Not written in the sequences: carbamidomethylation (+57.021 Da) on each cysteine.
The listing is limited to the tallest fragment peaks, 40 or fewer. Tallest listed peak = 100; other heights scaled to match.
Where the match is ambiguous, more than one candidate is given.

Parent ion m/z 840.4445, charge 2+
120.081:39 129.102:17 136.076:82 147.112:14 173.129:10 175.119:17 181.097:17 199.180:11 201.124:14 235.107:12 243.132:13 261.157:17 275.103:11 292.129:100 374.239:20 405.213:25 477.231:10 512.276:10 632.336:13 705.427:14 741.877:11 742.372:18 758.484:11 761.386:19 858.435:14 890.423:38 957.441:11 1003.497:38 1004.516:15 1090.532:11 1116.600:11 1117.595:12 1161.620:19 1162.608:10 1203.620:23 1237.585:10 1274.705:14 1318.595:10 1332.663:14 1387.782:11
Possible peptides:
1. FSIESLLEEETQVR (0.90)
PTMs: none
Chemical formula: C73H118N18O27
Monoisotopic mass: 1678.8414 Da
Intensity explained: 31%
From protein: Sorbin and SH3 domain-containing protein 2 (Sorbs2, Q3UTJ2)
Species: Mus musculus
Observed mass: 1678.874 Da
Order taken from the database: F1-S2, E10-V13
Peak labels:
- 175.119: y1
- 632.336: y5
- 761.386: y6
- 890.423: y7
- 1003.497: y8
- 1116.600: y9
- 1203.620: y10
- 1332.663: y11
- 235.107: b2
- 477.231: b4
- 120.081: Imm-F
- 1117.595: y9+i
Likely interfering peptide: YQILNNEVFAILNK (2+), giving y1 147.112, y2 261.157, b2 292.129, y3 374.239, b3 405.213, y6 705.427, y10 1161.620, y11 1274.705

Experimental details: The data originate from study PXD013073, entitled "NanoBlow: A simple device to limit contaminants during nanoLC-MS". Sample organism: Mus musculus. Sample details: material: brain tryptic digest; dose: 100 ng peptide injected. Digested with trypsin. Peptides were fragmented with HCD and the spectra were recorded on Q Exactive.